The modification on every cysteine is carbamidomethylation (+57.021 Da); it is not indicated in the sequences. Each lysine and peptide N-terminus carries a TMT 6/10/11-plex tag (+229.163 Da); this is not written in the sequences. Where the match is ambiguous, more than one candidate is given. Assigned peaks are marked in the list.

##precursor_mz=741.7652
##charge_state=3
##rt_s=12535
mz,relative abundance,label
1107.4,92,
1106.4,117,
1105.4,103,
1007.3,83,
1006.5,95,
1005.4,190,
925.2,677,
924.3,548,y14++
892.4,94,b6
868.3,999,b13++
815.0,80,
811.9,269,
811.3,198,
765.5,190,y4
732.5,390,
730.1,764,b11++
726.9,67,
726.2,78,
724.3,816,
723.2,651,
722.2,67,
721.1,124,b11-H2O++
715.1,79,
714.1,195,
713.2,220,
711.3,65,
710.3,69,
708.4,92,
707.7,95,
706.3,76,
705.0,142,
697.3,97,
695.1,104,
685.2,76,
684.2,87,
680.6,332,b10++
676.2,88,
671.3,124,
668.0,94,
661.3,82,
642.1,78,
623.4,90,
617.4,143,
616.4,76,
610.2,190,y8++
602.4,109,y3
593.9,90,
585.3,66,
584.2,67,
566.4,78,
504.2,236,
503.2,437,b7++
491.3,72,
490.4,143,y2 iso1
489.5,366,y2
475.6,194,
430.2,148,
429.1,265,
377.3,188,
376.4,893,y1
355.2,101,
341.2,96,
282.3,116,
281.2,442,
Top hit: FTDVAEIPAWVYLLK 99%
Monoisotopic mass: 2222.2757 Da | Precursor error: -0.9 ppm | Matched intensity: 38% | Bond coverage: 8 of 14 | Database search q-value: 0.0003 | Taxon: Homo sapiens | Residues the ladder does not order: T2-E6, P8-W10

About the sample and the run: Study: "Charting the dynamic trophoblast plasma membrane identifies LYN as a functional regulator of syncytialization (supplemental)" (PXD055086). The material is from Homo sapiens. The sample: extract: streptavidin enrichment of proximity-biotinylated plasma membrane proteins. enzyme=trypsin. Fragmentation was carried out by CID, with Orbitrap Fusion Lumos as the instrument. Expect fragment mass errors of up to 0.5 m/z.